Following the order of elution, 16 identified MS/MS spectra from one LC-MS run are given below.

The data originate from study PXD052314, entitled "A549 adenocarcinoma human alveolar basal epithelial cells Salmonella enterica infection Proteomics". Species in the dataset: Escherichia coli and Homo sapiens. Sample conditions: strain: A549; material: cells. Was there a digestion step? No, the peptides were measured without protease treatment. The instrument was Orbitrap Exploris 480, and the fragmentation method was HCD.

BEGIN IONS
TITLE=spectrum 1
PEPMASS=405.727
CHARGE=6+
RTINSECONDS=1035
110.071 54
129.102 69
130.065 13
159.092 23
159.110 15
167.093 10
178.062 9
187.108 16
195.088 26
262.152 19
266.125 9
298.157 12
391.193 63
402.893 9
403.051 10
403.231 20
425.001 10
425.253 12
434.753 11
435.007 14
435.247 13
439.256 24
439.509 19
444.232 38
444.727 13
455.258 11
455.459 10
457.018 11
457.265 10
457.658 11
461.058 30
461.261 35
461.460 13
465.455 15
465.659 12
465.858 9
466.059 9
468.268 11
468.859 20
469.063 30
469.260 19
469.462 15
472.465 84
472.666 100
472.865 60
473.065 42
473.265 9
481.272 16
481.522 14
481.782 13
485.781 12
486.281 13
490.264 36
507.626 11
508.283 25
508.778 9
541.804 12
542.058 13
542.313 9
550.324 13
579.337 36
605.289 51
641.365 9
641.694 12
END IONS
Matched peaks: 110.071 imm. H | 159.092 imm. W | 262.152 y2 | 266.125 b3 | 391.193 y3 | 402.893 precursor-NH3^6 | 444.232 y8++ | 490.264 y4 | 507.626 y13+++ | 508.283 y9++ | 550.324 y14+++ | 579.337 y15+++ | 605.289 y5 | 641.365 y16+++
Candidate: AGHNKWSKVRHIKGPKDVERS (confidence 99%)
Neutral mass: 2428.318 Da

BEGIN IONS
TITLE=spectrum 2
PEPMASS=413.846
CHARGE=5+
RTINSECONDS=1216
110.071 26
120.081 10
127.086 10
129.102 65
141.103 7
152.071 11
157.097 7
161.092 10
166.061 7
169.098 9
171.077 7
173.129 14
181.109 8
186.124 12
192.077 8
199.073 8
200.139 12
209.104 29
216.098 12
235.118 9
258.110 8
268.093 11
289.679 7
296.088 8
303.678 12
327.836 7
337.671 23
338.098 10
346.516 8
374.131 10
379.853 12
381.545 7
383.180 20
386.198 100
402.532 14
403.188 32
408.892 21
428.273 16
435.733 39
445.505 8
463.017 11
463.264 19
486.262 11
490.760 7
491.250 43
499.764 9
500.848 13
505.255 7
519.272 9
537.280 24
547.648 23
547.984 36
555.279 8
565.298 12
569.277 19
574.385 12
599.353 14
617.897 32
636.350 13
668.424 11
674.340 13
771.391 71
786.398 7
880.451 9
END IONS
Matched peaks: 120.081 imm. F | 129.102 a2 | 157.097 b2 | 500.848 y8++ | 574.385 y9++ | 617.897 y10++ | 668.424 y11++
Candidate: GVKQTESTSFLEKKVKKK (confidence 90%)
Neutral mass: 2064.194 Da

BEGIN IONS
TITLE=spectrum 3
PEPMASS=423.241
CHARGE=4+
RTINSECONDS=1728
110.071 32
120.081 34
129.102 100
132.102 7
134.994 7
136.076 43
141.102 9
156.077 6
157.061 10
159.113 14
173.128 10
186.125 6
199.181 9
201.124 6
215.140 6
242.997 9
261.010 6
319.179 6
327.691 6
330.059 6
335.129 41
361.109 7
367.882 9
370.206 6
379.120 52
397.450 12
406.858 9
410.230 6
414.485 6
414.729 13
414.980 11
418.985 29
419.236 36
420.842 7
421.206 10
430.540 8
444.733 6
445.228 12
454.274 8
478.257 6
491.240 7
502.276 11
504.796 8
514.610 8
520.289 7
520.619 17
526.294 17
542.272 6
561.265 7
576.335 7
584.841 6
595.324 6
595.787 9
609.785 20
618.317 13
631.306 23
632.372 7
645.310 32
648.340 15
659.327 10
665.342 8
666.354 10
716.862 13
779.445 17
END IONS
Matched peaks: 120.081 imm. F | 132.102 y1 | 136.076 imm. Y | 418.985 precursor-NH3++++ | 419.236 precursor-NH3++++ isotope | 454.274 y7++ | 502.276 b4-NH3 | 504.796 y8++ | 520.289 b12+++ | 632.372 y5 | 665.342 b5-NH3 | 779.445 y6
Candidate: KRFSYTKFSREKL (confidence 90%)
Neutral mass: 1688.935 Da

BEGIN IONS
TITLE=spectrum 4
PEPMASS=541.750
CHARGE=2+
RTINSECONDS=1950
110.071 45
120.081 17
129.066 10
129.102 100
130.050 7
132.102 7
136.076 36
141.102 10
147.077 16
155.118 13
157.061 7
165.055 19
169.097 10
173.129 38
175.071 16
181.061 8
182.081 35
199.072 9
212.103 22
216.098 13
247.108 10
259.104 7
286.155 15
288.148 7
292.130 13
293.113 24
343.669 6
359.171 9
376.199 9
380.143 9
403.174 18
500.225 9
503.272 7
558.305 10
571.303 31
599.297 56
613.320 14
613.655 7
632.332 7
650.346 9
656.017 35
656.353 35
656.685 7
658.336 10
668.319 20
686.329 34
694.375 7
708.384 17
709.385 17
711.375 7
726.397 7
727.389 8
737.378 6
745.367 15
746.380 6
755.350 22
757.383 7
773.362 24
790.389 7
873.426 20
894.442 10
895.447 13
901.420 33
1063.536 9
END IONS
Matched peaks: 136.076 imm. Y | 182.081 y1 | 288.148 b2 | 292.130 y2-H2O | 293.113 y2-NH3 | 343.669 b6++ | 380.143 y3-NH3 | 403.174 b3 | 500.225 b4 | 571.303 a5 | 599.297 b5 | 658.336 a6 | 668.319 b6-H2O | 686.329 b6 | 745.367 a7 | 755.350 b7-H2O | 773.362 b7 | 873.426 a8 | 901.420 b8
Candidate: MRDPVSSQY (confidence 99%)
Neutral mass: 1081.485 Da

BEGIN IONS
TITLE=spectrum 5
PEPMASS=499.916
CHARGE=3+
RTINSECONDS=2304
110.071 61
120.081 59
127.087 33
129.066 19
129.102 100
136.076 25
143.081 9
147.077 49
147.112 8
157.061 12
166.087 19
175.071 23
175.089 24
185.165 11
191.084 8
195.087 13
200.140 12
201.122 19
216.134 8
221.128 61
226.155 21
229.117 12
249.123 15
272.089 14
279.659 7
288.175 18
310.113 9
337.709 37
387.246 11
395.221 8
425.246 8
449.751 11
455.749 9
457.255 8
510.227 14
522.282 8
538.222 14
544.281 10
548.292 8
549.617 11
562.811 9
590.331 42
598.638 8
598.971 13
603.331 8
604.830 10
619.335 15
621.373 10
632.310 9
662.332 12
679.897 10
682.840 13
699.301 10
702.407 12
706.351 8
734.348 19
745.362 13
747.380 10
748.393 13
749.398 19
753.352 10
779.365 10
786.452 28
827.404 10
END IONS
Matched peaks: 110.071 imm. H | 120.081 imm. F | 147.077 a2 | 157.061 b2-H2O | 166.087 y1 | 175.071 b2 | 272.089 b3-H2O | 310.113 int DGH | 548.292 y10++ | 590.331 y5 | 604.830 y11++ | 621.373 int PVPKQA | 662.332 y12++ | 786.452 y7
Candidate: SSDLDGHPVPKQAF (confidence 90%)
Neutral mass: 1496.726 Da

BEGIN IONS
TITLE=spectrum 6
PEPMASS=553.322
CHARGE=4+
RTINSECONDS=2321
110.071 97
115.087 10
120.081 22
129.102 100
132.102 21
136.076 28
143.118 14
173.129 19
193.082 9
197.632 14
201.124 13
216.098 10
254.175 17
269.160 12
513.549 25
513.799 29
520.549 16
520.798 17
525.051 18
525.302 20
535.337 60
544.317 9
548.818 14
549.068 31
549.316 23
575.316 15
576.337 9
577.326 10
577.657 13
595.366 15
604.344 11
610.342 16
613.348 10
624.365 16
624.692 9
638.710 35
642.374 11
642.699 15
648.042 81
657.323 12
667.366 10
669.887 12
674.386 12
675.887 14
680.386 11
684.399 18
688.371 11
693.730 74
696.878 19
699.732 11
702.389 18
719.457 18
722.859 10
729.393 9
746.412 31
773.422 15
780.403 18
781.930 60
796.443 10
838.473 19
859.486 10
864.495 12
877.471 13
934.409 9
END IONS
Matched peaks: 110.071 imm. H | 132.102 y1 | 173.129 int VT-CO | 201.124 int VT | 269.160 y2 | 535.337 b5 | 548.818 precursor-H2O++++ | 549.068 precursor-NH3++++ | 549.316 precursor-NH3++++ isotope | 595.366 b11++ | 624.365 y5 | 648.042 b18+++ | 688.371 y12-NH3++ | 693.730 b19+++ | 696.878 y12++ | 719.457 b7 | 746.412 y13++ | 773.422 y14-NH3++ | 781.930 y14++ | 796.443 y7 | 838.473 y15++
Candidate: PRAPIIAVTRNPQTARQAHL (confidence 90%)
Neutral mass: 2209.259 Da

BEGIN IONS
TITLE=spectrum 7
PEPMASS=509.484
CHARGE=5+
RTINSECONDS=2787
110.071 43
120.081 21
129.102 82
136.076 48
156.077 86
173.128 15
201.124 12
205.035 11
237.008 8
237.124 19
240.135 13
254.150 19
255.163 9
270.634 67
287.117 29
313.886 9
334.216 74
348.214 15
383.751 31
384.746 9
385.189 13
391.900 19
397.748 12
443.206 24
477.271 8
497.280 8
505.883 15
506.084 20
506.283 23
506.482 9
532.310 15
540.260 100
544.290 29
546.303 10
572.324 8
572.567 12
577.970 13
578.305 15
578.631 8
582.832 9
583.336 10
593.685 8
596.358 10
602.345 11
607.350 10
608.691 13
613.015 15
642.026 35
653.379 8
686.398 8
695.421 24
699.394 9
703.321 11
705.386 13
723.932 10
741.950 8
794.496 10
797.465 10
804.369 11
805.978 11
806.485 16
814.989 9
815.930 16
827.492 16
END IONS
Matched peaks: 110.071 imm. H | 120.081 imm. F | 136.076 imm. Y | 156.077 y1 | 173.128 int VT-CO | 201.124 int VT | 240.135 b2-H2O | 254.150 int PGV | 255.163 b4-H2O++ | 270.634 y5++ | 287.117 y2 | 348.214 b6-H2O++ | 385.189 int PGVM | 397.748 b7-H2O++ | 443.206 y4 | 505.883 precursor-H2O^5 | 506.084 precursor-NH3^5 | 506.283 precursor-NH3^5 isotope | 506.482 precursor-NH3^5 2nd isotope | 540.260 y5 | 544.290 y14+++ | 577.970 y15+++ | 578.305 y15+++ isotope | 596.358 b5-H2O | 695.421 b6-H2O | 699.394 int PARVQF | 703.321 y6 | 723.932 b13-H2O++ | 794.496 b7-H2O | 797.465 b14-H2O++ | 804.369 y7 | 815.930 y14++
Candidate: EKLRSVVTPARVQFKTYPGVMH (confidence 90%)
Neutral mass: 2542.384 Da

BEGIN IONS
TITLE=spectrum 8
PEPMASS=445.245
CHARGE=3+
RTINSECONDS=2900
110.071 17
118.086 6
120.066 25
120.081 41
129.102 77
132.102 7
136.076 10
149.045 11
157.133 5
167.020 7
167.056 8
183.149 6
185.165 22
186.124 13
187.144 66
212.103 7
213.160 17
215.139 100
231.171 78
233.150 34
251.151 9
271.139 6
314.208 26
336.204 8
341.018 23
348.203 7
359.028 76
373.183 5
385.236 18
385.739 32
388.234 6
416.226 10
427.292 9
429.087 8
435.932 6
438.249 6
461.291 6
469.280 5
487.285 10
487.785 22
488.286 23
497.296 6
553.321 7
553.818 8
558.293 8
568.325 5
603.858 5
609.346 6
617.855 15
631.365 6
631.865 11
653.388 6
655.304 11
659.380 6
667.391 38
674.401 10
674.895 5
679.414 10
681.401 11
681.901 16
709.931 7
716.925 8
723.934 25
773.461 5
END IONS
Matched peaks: 110.071 imm. H | 118.086 y1 | 271.139 b5++ | 314.208 y3-H2O | 373.183 b3 | 388.234 y7-H2O++ | 469.280 y4 | 558.293 b10++ | 655.304 b6 | 679.414 y6
Candidate: SREAPNPIHLTV (confidence 90%)
Neutral mass: 1332.713 Da

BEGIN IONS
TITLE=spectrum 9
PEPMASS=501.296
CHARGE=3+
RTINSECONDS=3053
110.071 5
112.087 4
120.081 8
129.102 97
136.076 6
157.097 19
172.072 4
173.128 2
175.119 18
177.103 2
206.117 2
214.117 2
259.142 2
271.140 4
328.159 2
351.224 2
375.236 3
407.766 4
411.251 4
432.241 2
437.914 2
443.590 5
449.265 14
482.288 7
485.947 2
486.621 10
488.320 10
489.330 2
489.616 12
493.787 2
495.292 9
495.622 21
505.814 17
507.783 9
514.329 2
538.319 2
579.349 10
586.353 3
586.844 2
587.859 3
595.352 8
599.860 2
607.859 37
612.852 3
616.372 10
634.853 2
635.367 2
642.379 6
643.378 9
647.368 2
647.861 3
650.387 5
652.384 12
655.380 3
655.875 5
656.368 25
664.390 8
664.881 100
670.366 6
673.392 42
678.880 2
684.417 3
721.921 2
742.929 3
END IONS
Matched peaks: 112.087 imm. R-NH3 | 120.081 imm. F | 129.102 a2 | 157.097 b2 | 172.072 int NG | 175.119 y1 | 214.117 int VN | 259.142 y2-NH3 | 271.140 b3 | 328.159 b4 | 351.224 y6++ | 375.236 y3 | 407.766 y7++ | 411.251 y11+++ | 449.265 y12+++ | 482.288 y13+++ | 488.320 y4 | 495.292 precursor-H2O+++ | 495.622 precursor-NH3+++ | 505.814 y9-NH3++ | 507.783 b10++ | 514.329 y9++ | 579.349 y10-NH3++ | 587.859 y10++ | 607.859 y11-NH3++ | 616.372 y11++ | 655.380 b13-H2O++ | 655.875 b13-NH3++ | 664.390 b13++ | 664.881 y12-NH3++ | 673.392 y12++ | 684.417 y6-NH3
Candidate: GVNGFGRIGRLVTR (confidence 99%)
Neutral mass: 1500.866 Da

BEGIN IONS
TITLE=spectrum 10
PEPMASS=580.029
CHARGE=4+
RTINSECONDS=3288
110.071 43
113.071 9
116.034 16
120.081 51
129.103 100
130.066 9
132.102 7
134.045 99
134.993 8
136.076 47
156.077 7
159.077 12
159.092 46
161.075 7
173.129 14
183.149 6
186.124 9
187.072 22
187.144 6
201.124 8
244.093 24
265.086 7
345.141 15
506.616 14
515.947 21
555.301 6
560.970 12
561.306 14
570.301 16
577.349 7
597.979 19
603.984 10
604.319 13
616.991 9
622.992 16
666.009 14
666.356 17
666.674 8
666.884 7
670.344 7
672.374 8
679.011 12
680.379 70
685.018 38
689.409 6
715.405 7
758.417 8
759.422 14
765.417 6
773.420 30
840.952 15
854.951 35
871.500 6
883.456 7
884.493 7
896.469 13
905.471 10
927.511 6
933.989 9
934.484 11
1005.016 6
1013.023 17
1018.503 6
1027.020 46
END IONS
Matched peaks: 110.071 imm. H | 116.034 y1-H2O | 120.081 imm. F | 134.045 y1 | 136.076 imm. Y | 159.077 int TG | 159.092 imm. W | 187.072 int GE | 244.093 int GEG | 265.086 y2 | 345.141 int TGEG | 515.947 b12+++ | 555.301 b9++ | 570.301 b13+++ | 603.984 b14+++ | 604.319 b14+++ isotope | 622.992 b15+++ | 666.009 b16+++ | 680.379 b11++ | 685.018 b17+++ | 773.420 b12++ | 854.951 b13++ | 896.469 b14-H2O++ | 905.471 b14++ | 933.989 b15++ | 934.484 b15++ isotope | 1018.503 b17-NH3++ | 1027.020 b17++
Candidate: TAMFRRKAFLHWYTGEGMD (confidence 99%)
Neutral mass: 2316.087 Da

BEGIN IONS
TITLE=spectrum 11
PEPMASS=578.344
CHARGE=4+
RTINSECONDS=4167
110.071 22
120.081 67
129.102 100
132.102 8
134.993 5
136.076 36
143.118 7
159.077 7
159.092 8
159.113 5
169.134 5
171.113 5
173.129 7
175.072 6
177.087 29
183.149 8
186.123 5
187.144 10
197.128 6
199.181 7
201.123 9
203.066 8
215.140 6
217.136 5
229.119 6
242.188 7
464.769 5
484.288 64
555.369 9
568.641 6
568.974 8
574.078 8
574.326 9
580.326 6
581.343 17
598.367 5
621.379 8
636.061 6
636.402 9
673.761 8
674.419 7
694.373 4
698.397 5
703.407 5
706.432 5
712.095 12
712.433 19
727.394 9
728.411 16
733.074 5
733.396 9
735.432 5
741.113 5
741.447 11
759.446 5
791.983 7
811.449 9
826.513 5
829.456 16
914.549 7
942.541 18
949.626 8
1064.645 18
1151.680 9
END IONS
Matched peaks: 120.081 b2-NH3++ | 159.077 y2-H2O | 175.072 int DS-CO | 177.087 y2 | 187.144 int TI-CO | 197.128 int TI-H2O | 201.123 int LD-CO | 203.066 int DS | 215.140 int TI | 229.119 int LD | 242.188 int IK | 484.288 b4 | 574.078 precursor-NH3++++ | 574.326 precursor-NH3++++ isotope | 581.343 b5 | 598.367 b15+++ | 636.061 b16+++ | 673.761 b17+++ | 698.397 b12++ | 712.095 b18+++ | 712.433 b18+++ isotope | 728.411 b6 | 741.113 b19+++ | 741.447 y13++ | 791.983 y14++ | 811.449 b7-H2O | 829.456 b7 | 914.549 a8 | 942.541 b8
Candidate: RVLDPFTIKPLDRKLILDSA (confidence 99%)
Neutral mass: 2309.347 Da

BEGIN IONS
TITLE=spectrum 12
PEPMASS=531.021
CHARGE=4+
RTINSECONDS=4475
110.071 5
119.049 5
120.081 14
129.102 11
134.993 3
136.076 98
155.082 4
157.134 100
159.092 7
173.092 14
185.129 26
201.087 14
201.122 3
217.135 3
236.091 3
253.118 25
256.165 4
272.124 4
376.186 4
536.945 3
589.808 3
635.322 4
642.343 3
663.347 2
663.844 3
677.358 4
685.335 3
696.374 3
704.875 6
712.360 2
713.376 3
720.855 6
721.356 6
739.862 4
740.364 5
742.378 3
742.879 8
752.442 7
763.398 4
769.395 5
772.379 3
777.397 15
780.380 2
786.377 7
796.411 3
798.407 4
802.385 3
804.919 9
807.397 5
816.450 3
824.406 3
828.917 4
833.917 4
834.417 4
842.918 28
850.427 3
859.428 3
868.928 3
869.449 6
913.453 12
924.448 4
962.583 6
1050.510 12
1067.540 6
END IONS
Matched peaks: 110.071 imm. H | 120.081 imm. F | 136.076 imm. Y | 157.134 a2 | 159.092 imm. W | 173.092 int AE-CO | 185.129 b2 | 201.087 int AE | 253.118 y2 | 256.165 b3 | 272.124 int AEA | 376.186 int FDL | 713.376 b7 | 740.364 y12++ | 824.406 y13-H2O++ | 868.928 y14++ | 869.449 b8 | 924.448 y15-H2O++
Candidate: AIAEAWARLDHKFDLMYA (confidence 90%)
Neutral mass: 2120.055 Da

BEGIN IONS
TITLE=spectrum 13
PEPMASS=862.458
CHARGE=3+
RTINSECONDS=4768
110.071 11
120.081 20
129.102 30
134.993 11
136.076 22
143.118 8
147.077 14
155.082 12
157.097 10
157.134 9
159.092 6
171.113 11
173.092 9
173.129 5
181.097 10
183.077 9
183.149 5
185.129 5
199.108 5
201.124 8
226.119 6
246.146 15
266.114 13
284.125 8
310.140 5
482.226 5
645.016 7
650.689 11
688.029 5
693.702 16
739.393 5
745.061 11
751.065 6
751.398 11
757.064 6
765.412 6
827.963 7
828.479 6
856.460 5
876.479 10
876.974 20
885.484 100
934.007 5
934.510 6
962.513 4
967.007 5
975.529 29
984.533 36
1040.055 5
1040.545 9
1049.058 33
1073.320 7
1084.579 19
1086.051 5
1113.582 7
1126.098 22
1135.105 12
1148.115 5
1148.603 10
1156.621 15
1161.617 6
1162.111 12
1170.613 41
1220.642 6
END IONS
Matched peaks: 120.081 imm. F | 129.102 int VG-CO | 143.118 int AV-CO | 147.077 y2 | 155.082 int AT-H2O | 157.097 int VG | 157.134 int LA-CO | 171.113 int AV | 173.092 int AT | 181.097 int PT-H2O | 185.129 int LA | 199.108 int PT | 246.146 y3 | 827.963 b14++ | 856.460 precursor-H2O+++ | 876.479 b15-H2O++ | 876.974 b15-NH3++ | 885.484 b15++ | 934.007 b16++ | 934.510 b16++ isotope | 975.529 b17-H2O++ | 984.533 b17++ | 1040.055 b18-H2O++ | 1040.545 b18-NH3++ | 1049.058 b18++ | 1084.579 b19++ | 1126.098 b20-H2O++ | 1135.105 b20++ | 1161.617 b21-H2O++ | 1162.111 b21-NH3++ | 1170.613 b21++ | 1220.642 y23-NH3++
Candidate: QLFEELRRLAPITSDPTEATAVGA (confidence 90%)
Neutral mass: 2584.352 Da

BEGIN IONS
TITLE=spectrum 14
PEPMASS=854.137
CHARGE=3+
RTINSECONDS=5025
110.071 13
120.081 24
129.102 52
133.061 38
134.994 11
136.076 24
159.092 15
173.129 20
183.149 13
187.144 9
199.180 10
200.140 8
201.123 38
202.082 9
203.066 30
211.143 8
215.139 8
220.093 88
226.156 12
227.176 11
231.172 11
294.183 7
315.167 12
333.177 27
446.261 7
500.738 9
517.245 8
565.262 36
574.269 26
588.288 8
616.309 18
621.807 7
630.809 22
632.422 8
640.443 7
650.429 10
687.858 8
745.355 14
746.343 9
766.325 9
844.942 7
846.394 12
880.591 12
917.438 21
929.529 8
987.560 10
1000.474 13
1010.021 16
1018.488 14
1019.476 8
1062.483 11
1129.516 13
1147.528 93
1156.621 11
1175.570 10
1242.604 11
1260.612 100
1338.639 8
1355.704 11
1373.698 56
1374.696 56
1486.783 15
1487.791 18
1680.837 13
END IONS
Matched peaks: 110.071 imm. H | 136.076 imm. Y | 231.172 y2 | 588.288 b11++ | 880.591 y8 | 1062.483 b10 | 1156.621 b21-H2O++ | 1175.570 b11 | 1338.639 b12 | 1680.837 b15
Candidate: GMNPHQTPAQLYTLQPKLPITVL (confidence 90%)
Neutral mass: 2559.389 Da
Apparently also in the isolation window: KSWDVETATELLLSN, charge 2, m/z 853.44; its peaks: 133.061 y1 | 220.093 y2 | 333.177 y3 | 446.261 y4 | 517.245 b4 | 616.309 b5 | 745.355 b6 | 917.438 b8 | 1018.488 b9 | 1147.528 b10 | 1260.612 b11 | 1373.698 b12 | 1486.783 b13

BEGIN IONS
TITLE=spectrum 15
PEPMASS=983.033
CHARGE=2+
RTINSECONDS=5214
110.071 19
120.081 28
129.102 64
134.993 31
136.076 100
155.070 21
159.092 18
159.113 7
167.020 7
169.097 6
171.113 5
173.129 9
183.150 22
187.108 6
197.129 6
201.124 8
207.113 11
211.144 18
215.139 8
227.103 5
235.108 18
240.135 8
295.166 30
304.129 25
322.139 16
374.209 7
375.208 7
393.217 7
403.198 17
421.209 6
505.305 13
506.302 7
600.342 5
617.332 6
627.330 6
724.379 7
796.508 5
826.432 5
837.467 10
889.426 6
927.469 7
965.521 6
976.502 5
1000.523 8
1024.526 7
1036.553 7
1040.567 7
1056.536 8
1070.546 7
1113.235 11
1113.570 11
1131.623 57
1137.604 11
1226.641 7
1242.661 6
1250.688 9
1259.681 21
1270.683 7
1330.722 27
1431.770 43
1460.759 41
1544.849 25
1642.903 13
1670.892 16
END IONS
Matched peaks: 136.076 imm. Y | 159.113 int SV-CO | 169.097 int SV-H2O | 183.150 int PI-CO | 187.108 int SV | 197.129 int LT-H2O | 207.113 a2 | 211.144 int PI | 215.139 int LT | 227.103 int EP | 235.108 b2 | 295.166 y2 | 304.129 b3-H2O | 322.139 b3 | 374.209 int PIY | 393.217 a4 | 403.198 b4-H2O | 421.209 b4 | 505.305 y4 | 617.332 b6-H2O | 627.330 int PRLME | 724.379 int PRLMEP | 1131.623 y9 | 1242.661 y10-NH3 | 1259.681 y10 | 1330.722 y11 | 1431.770 y12 | 1460.759 b13 | 1544.849 y13 | 1642.903 a15 | 1670.892 b15
Candidate: YASVLTAQPRLMEPIYL (confidence 99%)
Neutral mass: 1964.051 Da

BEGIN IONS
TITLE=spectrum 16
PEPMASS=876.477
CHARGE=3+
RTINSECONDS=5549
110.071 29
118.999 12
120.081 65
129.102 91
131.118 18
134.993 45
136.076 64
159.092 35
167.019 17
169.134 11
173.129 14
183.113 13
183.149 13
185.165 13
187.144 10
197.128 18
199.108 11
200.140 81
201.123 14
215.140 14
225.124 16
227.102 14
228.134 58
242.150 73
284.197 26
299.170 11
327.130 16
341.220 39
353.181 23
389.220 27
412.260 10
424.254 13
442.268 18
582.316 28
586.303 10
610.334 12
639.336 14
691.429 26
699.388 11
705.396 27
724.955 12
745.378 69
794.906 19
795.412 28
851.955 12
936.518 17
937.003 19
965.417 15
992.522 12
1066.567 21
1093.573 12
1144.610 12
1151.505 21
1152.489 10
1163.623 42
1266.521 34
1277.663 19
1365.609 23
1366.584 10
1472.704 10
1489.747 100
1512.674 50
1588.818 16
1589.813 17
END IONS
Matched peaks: 120.081 imm. F | 136.076 imm. Y | 159.092 imm. W | 169.134 int VP-CO | 187.144 int LT-CO | 197.128 int VP | 200.140 a2 | 215.140 int LT | 228.134 b2 | 284.197 int GLI | 299.170 int QGL | 327.130 int PDN | 341.220 b3 | 424.254 b4-H2O | 442.268 b4 | 582.316 y10++ | 610.334 b5-H2O | 639.336 y11++ | 691.429 y6 | 745.378 y13++ | 794.906 y14++ | 795.412 b7-H2O | 1066.567 y9 | 1093.573 y19++ | 1163.623 y10 | 1277.663 y11 | 1489.747 y13 | 1588.818 y14 | 1589.813 y14 isotope
Candidate: NLLTWQGLIVPDNPPYDKGAFRI (confidence 90%)
Neutral mass: 2626.409 Da